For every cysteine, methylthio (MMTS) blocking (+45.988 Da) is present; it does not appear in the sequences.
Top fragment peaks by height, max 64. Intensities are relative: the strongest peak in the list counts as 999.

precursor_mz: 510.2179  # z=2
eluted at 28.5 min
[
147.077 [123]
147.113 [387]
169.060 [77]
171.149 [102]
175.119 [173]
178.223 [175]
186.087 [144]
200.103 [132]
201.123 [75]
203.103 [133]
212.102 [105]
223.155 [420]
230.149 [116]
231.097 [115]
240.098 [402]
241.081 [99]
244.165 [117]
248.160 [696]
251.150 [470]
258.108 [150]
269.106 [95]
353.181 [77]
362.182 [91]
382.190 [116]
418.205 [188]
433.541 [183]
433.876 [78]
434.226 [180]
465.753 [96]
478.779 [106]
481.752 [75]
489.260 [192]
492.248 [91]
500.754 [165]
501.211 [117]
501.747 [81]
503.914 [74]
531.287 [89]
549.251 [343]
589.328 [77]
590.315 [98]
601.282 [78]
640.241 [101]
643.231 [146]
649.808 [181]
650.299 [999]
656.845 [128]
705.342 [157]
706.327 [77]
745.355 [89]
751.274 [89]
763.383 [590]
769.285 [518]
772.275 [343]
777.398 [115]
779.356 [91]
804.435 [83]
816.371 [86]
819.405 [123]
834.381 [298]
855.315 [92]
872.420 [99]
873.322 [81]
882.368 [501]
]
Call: HLECNETK
Estimated confidence: 0.99
Modified residues: only the fixed ones
Formula: C40H66N12O15S2
Share of listed intensity explained: 35%
Backbone bonds with an ion: 6 of 7
Organism: Mus musculus
Specificity: one end was not made by the enzyme
Fragment annotation: 147.113: y1, 223.155: a2, 230.149: y2-H2O, 248.160: y2, 251.150: b2, 362.182: b3-H2O, 501.211: precursor-H2O++, 640.241: y5, 643.231: b5, 751.274: y6-H2O, 769.285: y6, 772.275: b6, 855.315: b7-H2O, 873.322: b7, 882.368: y7

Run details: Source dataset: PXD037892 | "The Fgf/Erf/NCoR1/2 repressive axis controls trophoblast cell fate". Species: Mus musculus. Sample conditions: strain: TSGFP trophoblast stem cell line; material: trophoblast stem cells; genotype: Tbl1x-3xFlag overexpression; treatment: PD0325901; dose: 3 µM; extract: anti-FLAG co-immunoprecipitation of nuclear extract, on-bead digest; method: Orbitrap Fusion Lumos. Enzymatic digestion was performed using trypsin. Ions fragmented via HCD.